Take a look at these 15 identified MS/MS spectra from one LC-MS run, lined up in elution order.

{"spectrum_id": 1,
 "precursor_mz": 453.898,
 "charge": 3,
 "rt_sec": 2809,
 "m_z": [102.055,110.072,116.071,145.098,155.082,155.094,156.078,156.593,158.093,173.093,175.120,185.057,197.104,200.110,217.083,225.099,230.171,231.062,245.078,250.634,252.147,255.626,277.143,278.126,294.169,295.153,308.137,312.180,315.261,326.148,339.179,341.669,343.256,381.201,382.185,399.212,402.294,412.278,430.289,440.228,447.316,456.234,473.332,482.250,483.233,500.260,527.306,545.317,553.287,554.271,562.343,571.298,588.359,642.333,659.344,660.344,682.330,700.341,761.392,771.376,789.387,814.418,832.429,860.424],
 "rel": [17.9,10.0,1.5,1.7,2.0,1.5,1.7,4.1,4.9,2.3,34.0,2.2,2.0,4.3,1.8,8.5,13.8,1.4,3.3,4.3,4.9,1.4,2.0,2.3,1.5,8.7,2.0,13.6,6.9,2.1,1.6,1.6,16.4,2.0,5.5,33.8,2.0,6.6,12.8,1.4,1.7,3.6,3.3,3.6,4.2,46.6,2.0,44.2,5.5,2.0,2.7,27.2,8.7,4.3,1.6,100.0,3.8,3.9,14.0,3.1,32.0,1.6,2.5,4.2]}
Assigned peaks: 175.120 y1, 312.180 y2, 156.593 y2^2, 399.212 y3, 200.110 y3^2, 500.260 y4, 250.634 y4^2, 571.298 y5, 700.341 y6, 343.256 b1, 430.289 b2, 545.317 b3, 660.344 b4, 789.387 b5, 860.424 b6, 158.093 y1-17, 294.169 y2-18, 295.153 y2-17, 381.201 y3-18, 382.185 y3-17, 482.250 y4-18, 483.233 y4-17, 553.287 y5-18, 554.271 y5-17, 682.330 y6-18, 341.669 y6-18^2, 412.278 b2-18, 527.306 b3-18, 642.333 b4-18, 771.376 b5-18, 315.261 a1, 402.294 a2, 761.392 a5, 832.429 a6, 145.098 internal AT-28, 155.082 internal AT-18, 173.093 internal AT, 197.104 internal SH-28, 217.083 internal DE-28, 225.099 internal SH, 231.062 internal DD, 245.078 internal DE, 308.137 internal TSH-18, 326.148 internal TSH, 102.055 E immonium, 110.072 H immonium, 230.171 whole tag
Call: (+229.16)-LSDDEATSHR, probability 0.99

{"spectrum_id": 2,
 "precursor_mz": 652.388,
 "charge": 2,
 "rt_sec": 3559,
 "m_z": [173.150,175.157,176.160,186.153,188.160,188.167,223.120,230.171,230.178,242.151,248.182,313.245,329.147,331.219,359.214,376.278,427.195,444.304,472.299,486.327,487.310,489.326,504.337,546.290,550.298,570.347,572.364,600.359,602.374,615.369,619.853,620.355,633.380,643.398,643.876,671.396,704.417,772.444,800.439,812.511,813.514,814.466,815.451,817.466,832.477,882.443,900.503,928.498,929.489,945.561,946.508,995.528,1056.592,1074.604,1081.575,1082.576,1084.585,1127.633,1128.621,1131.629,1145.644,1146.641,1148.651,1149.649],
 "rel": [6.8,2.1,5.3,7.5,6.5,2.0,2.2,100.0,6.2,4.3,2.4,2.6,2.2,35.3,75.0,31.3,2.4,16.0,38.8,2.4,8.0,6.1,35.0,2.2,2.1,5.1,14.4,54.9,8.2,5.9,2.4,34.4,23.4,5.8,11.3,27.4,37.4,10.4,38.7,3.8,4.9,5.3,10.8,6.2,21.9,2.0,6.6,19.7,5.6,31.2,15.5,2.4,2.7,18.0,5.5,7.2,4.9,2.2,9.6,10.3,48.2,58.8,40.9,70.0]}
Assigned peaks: 376.278 y1, 504.337 y2, 633.380 y3, 704.417 y4, 832.477 y5, 945.561 y6, 359.214 b1, 472.299 b2, 600.359 b3, 671.396 b4, 800.439 b5, 928.498 b6, 486.327 y2-18, 487.310 y2-17, 615.369 y3-18, 814.466 y5-18, 815.451 y5-17, 331.219 a1, 444.304 a2, 572.364 a3, 643.398 a4, 772.444 a5, 900.503 a6, 643.876 prec-17^2, 242.151 internal LQ, 329.147 internal QAE, 230.171 whole tag
Call: (+229.16)-ELQAEQK(+229.16), probability 0.99

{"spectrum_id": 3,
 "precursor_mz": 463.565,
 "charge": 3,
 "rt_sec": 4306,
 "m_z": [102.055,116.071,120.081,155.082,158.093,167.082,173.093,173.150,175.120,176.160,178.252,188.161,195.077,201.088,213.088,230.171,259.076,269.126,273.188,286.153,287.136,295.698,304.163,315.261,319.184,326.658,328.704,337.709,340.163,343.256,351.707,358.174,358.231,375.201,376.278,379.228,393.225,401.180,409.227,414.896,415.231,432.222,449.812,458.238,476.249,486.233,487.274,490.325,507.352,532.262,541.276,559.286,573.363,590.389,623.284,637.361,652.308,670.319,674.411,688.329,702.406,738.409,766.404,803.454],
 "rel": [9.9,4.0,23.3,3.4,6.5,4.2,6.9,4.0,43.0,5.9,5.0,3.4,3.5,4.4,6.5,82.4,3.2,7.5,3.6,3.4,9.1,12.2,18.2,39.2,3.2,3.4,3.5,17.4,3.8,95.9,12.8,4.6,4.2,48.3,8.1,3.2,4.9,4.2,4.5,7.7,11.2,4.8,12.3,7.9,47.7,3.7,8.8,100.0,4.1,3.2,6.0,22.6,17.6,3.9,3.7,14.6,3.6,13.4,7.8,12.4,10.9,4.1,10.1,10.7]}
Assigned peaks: 175.120 y1, 304.163 y2, 375.201 y3, 476.249 y4, 623.284 y5, 343.256 b1, 490.325 b2, 637.361 b3, 766.404 b4, 158.093 y1-17, 286.153 y2-18, 287.136 y2-17, 358.174 y3-17, 458.238 y4-18, 559.286 y5-64, 688.329 y6-64, 573.363 b3-64, 702.406 b4-64, 315.261 a1, 738.409 a4, 155.082 internal TA-18, 173.093 internal TA, 201.088 internal AE, 102.055 E immonium, 120.081 F immonium, 230.171 whole tag
Call: (+229.16)-LFM(+15.99)EM(+15.99)TAER, probability 0.99

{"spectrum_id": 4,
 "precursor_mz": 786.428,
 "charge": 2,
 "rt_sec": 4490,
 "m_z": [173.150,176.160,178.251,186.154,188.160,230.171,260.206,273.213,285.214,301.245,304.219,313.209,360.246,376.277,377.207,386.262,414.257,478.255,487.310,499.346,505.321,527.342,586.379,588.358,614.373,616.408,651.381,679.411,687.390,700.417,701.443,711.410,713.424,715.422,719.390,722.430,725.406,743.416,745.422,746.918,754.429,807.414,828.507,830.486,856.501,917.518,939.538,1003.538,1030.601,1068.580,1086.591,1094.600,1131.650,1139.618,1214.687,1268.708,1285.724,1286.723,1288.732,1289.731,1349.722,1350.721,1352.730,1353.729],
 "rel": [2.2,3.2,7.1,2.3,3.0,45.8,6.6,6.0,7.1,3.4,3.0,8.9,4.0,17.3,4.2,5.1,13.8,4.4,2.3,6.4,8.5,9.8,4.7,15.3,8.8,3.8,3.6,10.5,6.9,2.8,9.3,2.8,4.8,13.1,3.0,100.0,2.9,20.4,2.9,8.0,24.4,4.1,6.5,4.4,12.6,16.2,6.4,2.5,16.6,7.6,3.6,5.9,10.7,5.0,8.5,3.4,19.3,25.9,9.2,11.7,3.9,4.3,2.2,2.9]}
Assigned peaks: 376.277 y1, 505.321 y2, 1094.600 y7, 377.207 b1, 478.255 b2, 807.414 b5, 487.310 y2-18, 588.358 y3-64, 701.443 y4-64, 830.486 y5-64, 917.518 y6-64, 1030.601 y7-64, 1131.650 y8-64, 414.257 b2-64, 527.342 b3-64, 614.373 b4-64, 743.416 b5-64, 856.501 b6-64, 1003.538 b7-64, 754.429 prec-64^2, 230.171 whole tag
Call: (+229.16)-M(+15.99)TISELM(+15.99)EK(+229.16), probability 0.90

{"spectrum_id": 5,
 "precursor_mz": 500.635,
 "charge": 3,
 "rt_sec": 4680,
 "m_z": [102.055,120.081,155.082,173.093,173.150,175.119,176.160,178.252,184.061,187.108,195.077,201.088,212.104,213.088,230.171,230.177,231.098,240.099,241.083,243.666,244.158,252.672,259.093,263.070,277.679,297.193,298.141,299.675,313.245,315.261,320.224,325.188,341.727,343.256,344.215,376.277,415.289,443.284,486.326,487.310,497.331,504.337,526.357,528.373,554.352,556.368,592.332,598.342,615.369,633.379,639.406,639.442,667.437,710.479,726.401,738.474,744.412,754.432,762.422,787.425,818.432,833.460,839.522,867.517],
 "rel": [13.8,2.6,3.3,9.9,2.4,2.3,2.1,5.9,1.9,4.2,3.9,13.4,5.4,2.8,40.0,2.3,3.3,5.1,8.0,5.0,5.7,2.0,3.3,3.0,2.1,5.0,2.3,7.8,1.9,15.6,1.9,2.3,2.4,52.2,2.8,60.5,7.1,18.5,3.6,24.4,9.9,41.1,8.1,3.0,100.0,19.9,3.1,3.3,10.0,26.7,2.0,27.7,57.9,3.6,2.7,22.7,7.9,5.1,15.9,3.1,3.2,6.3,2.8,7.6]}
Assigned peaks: 376.277 y1, 504.337 y2, 252.672 y2^2, 633.379 y3, 762.422 y4, 833.460 y5, 343.256 b1, 497.331 b3, 554.352 b4, 667.437 b5, 738.474 b6, 867.517 b7, 486.326 y2-18, 487.310 y2-17, 244.158 y2-17^2, 615.369 y3-18, 744.412 y4-18, 315.261 a1, 526.357 a4, 639.442 a5, 710.479 a6, 839.522 a7, 155.082 internal PG, 173.093 internal AE-28, 201.088 internal AE, 212.104 internal PGG, 231.098 internal EE-28, 241.083 internal EE-18, 259.093 internal EE, 325.188 internal PGGI, 102.055 E immonium, 230.171 whole tag
Call: (+229.16)-LPGGIAEEQK(+229.16), probability 0.99

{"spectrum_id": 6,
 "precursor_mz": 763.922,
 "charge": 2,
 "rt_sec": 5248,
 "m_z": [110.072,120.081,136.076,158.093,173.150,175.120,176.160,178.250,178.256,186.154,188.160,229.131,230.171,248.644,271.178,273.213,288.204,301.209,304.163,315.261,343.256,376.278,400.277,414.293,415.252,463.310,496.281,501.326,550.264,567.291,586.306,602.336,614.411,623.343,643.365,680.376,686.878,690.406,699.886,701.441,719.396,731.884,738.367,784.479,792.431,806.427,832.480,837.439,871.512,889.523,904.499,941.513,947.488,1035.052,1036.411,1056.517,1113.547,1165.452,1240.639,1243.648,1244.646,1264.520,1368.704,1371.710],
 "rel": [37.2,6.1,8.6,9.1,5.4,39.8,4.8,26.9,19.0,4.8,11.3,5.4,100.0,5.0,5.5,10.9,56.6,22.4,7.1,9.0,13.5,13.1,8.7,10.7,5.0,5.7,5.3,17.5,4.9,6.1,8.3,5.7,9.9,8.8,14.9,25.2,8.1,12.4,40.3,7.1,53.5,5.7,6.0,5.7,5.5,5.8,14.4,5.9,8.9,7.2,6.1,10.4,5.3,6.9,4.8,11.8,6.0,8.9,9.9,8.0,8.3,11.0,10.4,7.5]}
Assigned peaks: 376.278 y1, 463.310 y2, 623.343 y3, 738.367 y4, 837.439 y5, 1113.547 y7, 301.209 b1, 414.293 b2, 690.406 b4, 904.499 b6, 273.213 a1, 120.081 F immonium, 230.171 whole tag
Call: (+229.16)-AIFEVDC(+57.02)SK(+229.16), probability 0.90

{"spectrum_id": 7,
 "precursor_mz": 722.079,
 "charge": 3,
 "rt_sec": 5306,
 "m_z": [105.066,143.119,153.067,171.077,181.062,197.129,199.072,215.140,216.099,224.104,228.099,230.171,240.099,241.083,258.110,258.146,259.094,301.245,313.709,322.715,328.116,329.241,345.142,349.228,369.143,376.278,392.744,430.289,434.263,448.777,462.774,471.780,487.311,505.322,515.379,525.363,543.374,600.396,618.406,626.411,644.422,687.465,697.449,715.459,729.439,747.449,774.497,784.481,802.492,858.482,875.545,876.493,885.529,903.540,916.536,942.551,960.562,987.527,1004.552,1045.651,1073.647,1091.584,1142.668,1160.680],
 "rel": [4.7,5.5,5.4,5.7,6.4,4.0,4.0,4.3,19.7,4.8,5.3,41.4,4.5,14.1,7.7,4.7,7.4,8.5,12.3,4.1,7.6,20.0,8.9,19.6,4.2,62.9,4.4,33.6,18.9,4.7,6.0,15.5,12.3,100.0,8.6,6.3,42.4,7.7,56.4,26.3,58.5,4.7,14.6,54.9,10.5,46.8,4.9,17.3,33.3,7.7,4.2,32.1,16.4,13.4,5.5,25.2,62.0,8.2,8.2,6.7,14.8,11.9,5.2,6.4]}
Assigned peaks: 376.278 y1, 505.322 y2, 618.406 y3, 747.449 y4, 876.493 y5, 1004.552 y6, 1091.584 y7, 329.241 b1, 430.289 b2, 543.374 b3, 644.422 b4, 715.459 b5, 802.492 b6, 903.540 b7, 960.562 b8, 1073.647 b9, 1160.680 b10, 487.311 y2-18, 600.396 y3-18, 729.439 y4-18, 858.482 y5-18, 987.527 y6-17, 525.363 b3-18, 626.411 b4-18, 697.449 b5-18, 784.481 b6-18, 885.529 b7-18, 942.551 b8-18, 1142.668 b10-18, 301.245 a1, 515.379 a3, 687.465 a5, 774.497 a6, 875.545 a7, 1045.651 a9, 197.129 internal TI-18, 215.140 internal TI, 216.099 internal SQ, 240.099 internal QE-18, 241.083 internal EE-18, 258.110 internal QE, 258.146 internal GLS, 259.094 internal EE, 345.142 internal SQE, 230.171 whole tag
Call: (+229.16)-VTITASTGLSQEEIEK(+229.16), probability 0.99

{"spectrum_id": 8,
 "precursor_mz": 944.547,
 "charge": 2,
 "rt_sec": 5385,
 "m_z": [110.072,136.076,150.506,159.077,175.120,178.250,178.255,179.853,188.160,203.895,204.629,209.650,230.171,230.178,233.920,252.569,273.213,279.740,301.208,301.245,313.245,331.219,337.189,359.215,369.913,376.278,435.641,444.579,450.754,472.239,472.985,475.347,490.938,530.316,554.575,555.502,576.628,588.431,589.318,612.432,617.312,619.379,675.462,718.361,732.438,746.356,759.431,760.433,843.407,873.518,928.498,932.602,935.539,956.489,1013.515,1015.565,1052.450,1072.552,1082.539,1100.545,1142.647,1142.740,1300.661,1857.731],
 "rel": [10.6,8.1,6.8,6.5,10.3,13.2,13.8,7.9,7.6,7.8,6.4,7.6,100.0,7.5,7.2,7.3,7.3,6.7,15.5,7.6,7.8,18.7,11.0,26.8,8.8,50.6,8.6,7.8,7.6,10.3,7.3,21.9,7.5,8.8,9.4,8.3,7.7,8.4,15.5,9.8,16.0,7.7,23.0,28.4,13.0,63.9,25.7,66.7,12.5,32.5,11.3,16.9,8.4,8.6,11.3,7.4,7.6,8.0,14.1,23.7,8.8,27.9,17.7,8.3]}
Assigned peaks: 376.278 y1, 475.347 y2, 588.431 y3, 675.462 y4, 932.602 y7, 1142.740 y9, 359.215 b1, 617.312 b4, 746.356 b5, 843.407 b6, 956.489 b7, 1013.515 b8, 1100.545 b9, 1300.661 b11, 1082.539 b9-18, 331.219 a1, 589.318 a4, 718.361 a5, 928.498 a7, 1072.552 a9, 935.539 prec-18^2, 230.171 whole tag
Call: (+229.16)-ENGSEPIGSISIVK(+229.16), probability 0.99

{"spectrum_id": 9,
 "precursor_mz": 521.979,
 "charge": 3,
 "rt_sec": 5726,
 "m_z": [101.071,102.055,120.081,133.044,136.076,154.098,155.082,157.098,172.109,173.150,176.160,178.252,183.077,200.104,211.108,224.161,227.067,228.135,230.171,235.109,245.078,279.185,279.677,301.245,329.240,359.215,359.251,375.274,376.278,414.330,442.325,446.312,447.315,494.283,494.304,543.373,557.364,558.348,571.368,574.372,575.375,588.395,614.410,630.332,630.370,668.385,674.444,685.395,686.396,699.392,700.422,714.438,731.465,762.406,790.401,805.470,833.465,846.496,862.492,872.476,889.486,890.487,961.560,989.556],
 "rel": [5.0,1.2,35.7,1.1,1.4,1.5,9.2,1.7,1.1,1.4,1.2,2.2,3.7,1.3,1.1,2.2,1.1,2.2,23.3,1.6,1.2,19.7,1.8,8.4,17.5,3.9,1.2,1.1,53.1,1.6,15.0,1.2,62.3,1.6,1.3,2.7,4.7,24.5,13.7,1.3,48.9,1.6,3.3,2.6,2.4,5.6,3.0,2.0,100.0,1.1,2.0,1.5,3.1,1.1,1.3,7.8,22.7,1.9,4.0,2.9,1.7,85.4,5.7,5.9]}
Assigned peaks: 376.278 y1, 447.315 y2, 224.161 y2^2, 575.375 y3, 674.444 y4, 731.465 y5, 329.240 b1, 442.325 b2, 571.368 b3, 686.396 b4, 833.465 b5, 890.487 b6, 989.556 b7, 359.251 y1-17, 557.364 y3-18, 558.348 y3-17, 279.677 y3-17^2, 714.438 y5-17, 668.385 b4-18, 872.476 b6-18, 301.245 a1, 414.330 a2, 543.373 a3, 805.470 a5, 862.492 a6, 961.560 a7, 157.098 internal GV, 172.109 internal QA-28, 200.104 internal QA, 227.067 internal ED-18, 228.135 internal VQ, 245.078 internal ED, 101.071 Q immonium, 102.055 E immonium, 120.081 F immonium, 230.171 whole tag
Call: (+229.16)-VLEDFGVQAK(+229.16), probability 0.99

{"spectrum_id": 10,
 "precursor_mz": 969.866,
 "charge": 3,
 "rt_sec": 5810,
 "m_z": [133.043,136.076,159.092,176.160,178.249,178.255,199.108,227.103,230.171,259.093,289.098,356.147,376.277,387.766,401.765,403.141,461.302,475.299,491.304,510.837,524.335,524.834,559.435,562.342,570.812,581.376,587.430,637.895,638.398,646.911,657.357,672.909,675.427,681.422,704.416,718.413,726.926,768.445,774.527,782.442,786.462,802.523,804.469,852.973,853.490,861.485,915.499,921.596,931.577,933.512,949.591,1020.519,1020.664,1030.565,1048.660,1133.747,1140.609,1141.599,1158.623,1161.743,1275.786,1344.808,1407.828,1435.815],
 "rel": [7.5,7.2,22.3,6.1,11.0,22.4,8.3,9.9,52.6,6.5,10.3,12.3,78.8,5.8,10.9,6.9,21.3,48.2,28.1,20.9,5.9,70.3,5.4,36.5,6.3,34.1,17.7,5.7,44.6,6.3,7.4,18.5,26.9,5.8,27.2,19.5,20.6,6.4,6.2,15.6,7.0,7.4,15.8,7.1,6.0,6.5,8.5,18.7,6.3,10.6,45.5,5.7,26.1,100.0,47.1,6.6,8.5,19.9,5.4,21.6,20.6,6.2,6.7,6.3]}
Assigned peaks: 376.277 y1, 491.304 y2, 562.342 y3, 675.427 y4, 804.469 y5, 933.512 y6, 1030.565 y7, 1158.623 y8, 587.430 b1, 802.523 b4, 401.765 b4^2, 949.591 b5, 475.299 b5^2, 1048.660 b6, 524.834 b6^2, 1161.743 b7, 581.376 b7^2, 1275.786 b8, 638.398 b8^2, 1435.815 b9, 718.413 b9^2, 782.442 b10^2, 786.462 y5-18, 915.499 y6-18, 1140.609 y8-18, 1141.599 y8-17, 570.812 y8-18^2, 931.577 b5-18, 559.435 a1, 774.527 a4, 921.596 a5, 1020.664 a6, 1133.747 a7, 1407.828 a9, 199.108 internal PE-28, 227.103 internal PE, 259.093 internal EE, 289.098 internal C(+57.02)Q, 356.147 internal PEE, 403.141 internal NC(+57.02)Q, 133.043 C(cam) immonium, 159.092 W immonium, 230.171 whole tag
Call: (+229.16)-K(+229.16)GGTFVLNC(+57.02)QWQPEELADK(+229.16), probability 0.99

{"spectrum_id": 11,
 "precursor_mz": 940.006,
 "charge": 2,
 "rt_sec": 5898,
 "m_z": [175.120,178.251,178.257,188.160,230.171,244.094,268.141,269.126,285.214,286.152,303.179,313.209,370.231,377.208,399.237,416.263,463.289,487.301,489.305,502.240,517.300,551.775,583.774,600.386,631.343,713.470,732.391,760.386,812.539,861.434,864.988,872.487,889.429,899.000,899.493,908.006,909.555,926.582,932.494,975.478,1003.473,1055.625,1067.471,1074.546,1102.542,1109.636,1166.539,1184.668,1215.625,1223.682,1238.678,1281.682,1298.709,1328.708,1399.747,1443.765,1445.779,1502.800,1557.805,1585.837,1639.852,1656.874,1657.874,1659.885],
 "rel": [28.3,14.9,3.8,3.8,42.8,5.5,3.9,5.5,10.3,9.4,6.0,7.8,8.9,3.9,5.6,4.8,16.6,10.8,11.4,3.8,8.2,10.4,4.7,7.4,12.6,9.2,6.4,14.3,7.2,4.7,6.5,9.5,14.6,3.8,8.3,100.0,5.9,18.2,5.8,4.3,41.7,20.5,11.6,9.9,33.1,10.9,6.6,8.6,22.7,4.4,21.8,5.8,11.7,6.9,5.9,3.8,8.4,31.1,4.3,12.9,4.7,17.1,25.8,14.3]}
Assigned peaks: 175.120 y1, 303.179 y2, 416.263 y3, 487.301 y4, 600.386 y5, 713.470 y6, 812.539 y7, 926.582 y8, 1055.625 y9, 1184.668 y10, 1298.709 y11, 1445.779 y12, 1502.800 y13, 377.208 b1, 1067.471 b7, 1166.539 b8, 286.152 y2-17, 399.237 y3-17, 909.555 y8-17, 1281.682 y11-17, 370.231 b2-64, 517.300 b3-64, 631.343 b4-64, 760.386 b5-64, 889.429 b6-64, 1003.473 b7-64, 1102.542 b8-64, 1215.625 b9-64, 1328.708 b10-64, 1399.747 b11-64, 908.006 prec-64^2, 230.171 whole tag
Call: (+229.16)-M(+15.99)GFNEENVIIALQR, probability 0.99

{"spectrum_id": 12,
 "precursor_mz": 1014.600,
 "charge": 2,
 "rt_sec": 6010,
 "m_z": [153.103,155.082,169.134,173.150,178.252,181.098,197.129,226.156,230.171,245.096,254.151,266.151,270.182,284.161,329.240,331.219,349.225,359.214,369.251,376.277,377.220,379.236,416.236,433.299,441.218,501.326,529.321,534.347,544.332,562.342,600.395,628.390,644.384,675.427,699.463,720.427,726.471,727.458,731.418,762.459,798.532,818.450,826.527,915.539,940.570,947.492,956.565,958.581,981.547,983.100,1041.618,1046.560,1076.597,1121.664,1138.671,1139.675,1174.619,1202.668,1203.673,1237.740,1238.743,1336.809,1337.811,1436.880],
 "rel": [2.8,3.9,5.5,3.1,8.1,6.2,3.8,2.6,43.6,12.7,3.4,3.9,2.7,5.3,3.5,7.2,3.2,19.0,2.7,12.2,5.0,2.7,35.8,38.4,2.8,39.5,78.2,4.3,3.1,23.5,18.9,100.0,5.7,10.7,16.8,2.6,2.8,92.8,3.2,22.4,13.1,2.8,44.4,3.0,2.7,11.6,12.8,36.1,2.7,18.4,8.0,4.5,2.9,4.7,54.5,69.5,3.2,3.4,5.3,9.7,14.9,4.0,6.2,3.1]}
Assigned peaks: 376.277 y1, 433.299 y2, 562.342 y3, 675.427 y4, 762.459 y5, 958.581 y7, 1202.668 y9, 359.214 b1, 416.236 b2, 529.321 b3, 628.390 b4, 727.458 b5, 826.527 b6, 544.332 y3-18, 940.570 y7-18, 1041.618 y8-64, 1138.671 y9-64, 1237.740 y10-64, 1336.809 y11-64, 331.219 a1, 501.326 a3, 600.395 a4, 699.463 a5, 798.532 a6, 169.134 internal VP-28, 197.129 internal VP, 245.096 internal PM(+15.99), 266.151 internal PVS-18, 270.182 internal GIV, 284.161 internal PVS, 369.251 internal GIVV, 441.218 internal VPM(+15.99)P, 230.171 whole tag, 1139.675 y9-64 13C, 1337.811 y11-64 13C
Call: (+229.16)-EGIVVVPM(+15.99)PVSIEGK(+229.16), probability 0.99
Likely also present: (+229.16)-VTVDSSEVQVDM(+15.99)PGVITAM(+15.99)TWTGK(+229.16) (3+, m/z 1014.53): 534.347 y3, 644.384 b4, 720.427 y4, 731.418 b5, 818.450 b6, 947.492 b7, 1046.560 b8, 1174.619 b9

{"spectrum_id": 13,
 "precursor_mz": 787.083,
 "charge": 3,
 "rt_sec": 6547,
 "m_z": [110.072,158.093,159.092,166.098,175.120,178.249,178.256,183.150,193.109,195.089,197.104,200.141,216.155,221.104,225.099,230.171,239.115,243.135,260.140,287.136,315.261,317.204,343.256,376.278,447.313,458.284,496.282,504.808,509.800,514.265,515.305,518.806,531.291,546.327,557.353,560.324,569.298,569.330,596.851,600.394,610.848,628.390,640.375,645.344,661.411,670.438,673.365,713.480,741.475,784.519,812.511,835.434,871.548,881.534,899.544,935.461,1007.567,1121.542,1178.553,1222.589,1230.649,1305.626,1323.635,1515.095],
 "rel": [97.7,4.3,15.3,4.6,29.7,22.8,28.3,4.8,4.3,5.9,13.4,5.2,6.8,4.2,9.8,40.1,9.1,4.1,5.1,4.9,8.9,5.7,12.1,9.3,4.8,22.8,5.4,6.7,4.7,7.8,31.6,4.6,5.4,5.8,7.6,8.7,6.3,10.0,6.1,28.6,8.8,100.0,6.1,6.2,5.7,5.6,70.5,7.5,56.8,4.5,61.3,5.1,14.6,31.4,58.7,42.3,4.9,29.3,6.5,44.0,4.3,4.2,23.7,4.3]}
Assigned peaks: 175.120 y1, 531.291 y4, 673.365 y6, 935.461 y8, 1121.542 y9, 1222.589 y10, 1323.635 y11, 343.256 b1, 458.284 b2, 515.305 b3, 628.390 b4, 741.475 b5, 812.511 b6, 899.544 b7, 518.806 b8^2, 569.330 b9^2, 158.093 y1-17, 287.136 y2-17, 514.265 y4-17, 1305.626 y11-18, 881.534 b7-18, 509.800 b8-18^2, 560.324 b9-18^2, 610.848 b10-18^2, 315.261 a1, 600.394 a4, 713.480 a5, 784.519 a6, 871.548 a7, 197.104 internal SH-28, 221.104 internal HT-18, 225.099 internal SH, 239.115 internal HT, 243.135 internal LE, 110.072 H immonium, 159.092 W immonium, 230.171 whole tag
Call: (+229.16)-IDGLIASHTTWFDAANLER, probability 0.99

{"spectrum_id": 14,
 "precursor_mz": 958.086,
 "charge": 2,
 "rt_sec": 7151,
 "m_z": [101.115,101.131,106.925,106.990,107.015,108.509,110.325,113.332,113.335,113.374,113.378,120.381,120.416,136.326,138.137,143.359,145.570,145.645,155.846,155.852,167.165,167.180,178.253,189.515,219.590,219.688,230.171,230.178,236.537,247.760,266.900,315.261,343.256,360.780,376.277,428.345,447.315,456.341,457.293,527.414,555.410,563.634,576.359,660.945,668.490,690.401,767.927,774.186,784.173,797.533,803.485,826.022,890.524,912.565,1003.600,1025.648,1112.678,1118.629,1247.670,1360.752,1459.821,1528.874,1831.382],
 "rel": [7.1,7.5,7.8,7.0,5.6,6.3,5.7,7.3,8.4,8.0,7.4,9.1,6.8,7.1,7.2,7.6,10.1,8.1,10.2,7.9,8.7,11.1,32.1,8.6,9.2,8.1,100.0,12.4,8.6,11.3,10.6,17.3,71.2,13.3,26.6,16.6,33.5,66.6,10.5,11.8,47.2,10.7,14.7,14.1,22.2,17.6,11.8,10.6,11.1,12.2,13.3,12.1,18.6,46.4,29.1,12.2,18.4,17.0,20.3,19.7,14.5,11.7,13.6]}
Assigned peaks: 376.277 y1, 447.315 y2, 576.359 y3, 690.401 y4, 803.485 y5, 890.524 y6, 1003.600 y7, 1118.629 y8, 1247.670 y9, 1360.752 y10, 1459.821 y11, 343.256 b1, 456.341 b2, 555.410 b3, 668.490 b4, 797.533 b5, 912.565 b6, 1025.648 b7, 1112.678 b8, 315.261 a1, 428.345 a2, 527.414 a3, 230.171 whole tag
Call: (+229.16)-LIVLEDLSLNEAK(+229.16), probability 0.99

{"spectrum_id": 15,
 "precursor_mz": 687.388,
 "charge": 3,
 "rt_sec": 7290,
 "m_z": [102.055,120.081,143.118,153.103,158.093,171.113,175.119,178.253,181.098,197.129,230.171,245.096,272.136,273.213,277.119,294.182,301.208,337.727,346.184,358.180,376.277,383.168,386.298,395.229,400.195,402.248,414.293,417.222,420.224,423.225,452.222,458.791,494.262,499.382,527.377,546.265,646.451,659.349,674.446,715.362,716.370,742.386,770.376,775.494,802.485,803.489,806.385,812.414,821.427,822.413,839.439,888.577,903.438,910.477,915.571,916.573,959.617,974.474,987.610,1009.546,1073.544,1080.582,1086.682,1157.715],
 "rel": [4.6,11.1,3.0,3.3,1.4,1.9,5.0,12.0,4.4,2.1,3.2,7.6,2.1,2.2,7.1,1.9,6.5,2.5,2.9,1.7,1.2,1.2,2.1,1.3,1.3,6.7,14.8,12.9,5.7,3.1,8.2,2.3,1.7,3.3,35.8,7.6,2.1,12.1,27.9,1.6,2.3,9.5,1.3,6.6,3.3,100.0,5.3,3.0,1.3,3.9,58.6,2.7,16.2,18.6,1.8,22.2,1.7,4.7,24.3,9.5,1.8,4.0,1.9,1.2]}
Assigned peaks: 175.119 y1, 346.184 y3, 417.222 y4, 546.265 y5, 659.349 y6, 806.385 y7, 903.438 y8, 452.222 y8^2, 974.474 y9, 1073.544 y10, 301.208 b1, 414.293 b2, 527.377 b3, 674.446 b4, 803.489 b5, 916.573 b6, 987.610 b7, 1086.682 b8, 1157.715 b9, 158.093 y1-17, 272.136 y2-17, 400.195 y4-17, 742.386 y7-64, 839.439 y8-64, 420.224 y8-64^2, 910.477 y9-64, 1009.546 y10-64, 1080.582 y11-64, 273.213 a1, 386.298 a2, 499.382 a3, 646.451 a4, 775.494 a5, 888.577 a6, 959.617 a7, 143.118 internal AV-28, 171.113 internal AV, 245.096 internal PM(+15.99), 277.119 internal FE, 358.180 internal PM(+15.99)L, 102.055 E immonium, 120.081 F immonium, 230.171 whole tag
Call: (+229.16)-ALIFELAVAPM(+15.99)LEAGNR, probability 0.99

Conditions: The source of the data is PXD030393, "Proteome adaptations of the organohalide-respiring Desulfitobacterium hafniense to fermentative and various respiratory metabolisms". The biological source of the sample is Desulfitobacterium hafniense DCB-2. Recorded for this sample: strain: DCB-2; material: cells; extract: OFF-Gel peptide fraction; fraction: 02. Proteins were proteolysed with trypsin. Precursors were fragmented using HCD; instrument: Orbitrap Fusion Lumos.